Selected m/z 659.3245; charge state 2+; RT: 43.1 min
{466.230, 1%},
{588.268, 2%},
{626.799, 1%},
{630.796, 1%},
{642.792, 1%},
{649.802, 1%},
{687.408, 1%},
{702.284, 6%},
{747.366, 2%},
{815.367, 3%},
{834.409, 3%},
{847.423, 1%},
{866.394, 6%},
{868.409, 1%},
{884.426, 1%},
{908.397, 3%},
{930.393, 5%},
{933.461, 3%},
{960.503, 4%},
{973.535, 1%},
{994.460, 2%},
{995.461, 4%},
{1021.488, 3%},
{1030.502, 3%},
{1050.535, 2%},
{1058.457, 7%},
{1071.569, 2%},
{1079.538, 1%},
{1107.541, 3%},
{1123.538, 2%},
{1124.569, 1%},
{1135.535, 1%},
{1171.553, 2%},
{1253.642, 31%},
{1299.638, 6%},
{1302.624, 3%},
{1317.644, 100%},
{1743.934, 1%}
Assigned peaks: 687.408 is y6, 702.284 is b6, 815.367 is b7, 866.394 is b8-CH4SO, 930.393 is b8, 994.460 is b9-CH4SO, 1058.457 is b9, 1107.541 is b10-CH4SO, 1171.553 is b10, 1317.644 is parent
Ranking:
* (-17.03)-QRM(+15.99)ESALDQLK (0.90)
Modified residues: cyclisation to pyroglutamate on the N-terminus and oxidation on M3 | Molecular formula: C54H92N16O20S | Matched intensity: 61% | From protein: Transaldolase (TALDO1, P37837) | Species: Homo sapiens | Precursor neutral mass: 1316.634 Da | Order taken from the database: Q1-S5

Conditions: Source species: Homo sapiens. Experimental condition: material: esophageal biopsy. The enzyme used for digestion was trypsin. Which instrument? timsTOF Pro 2.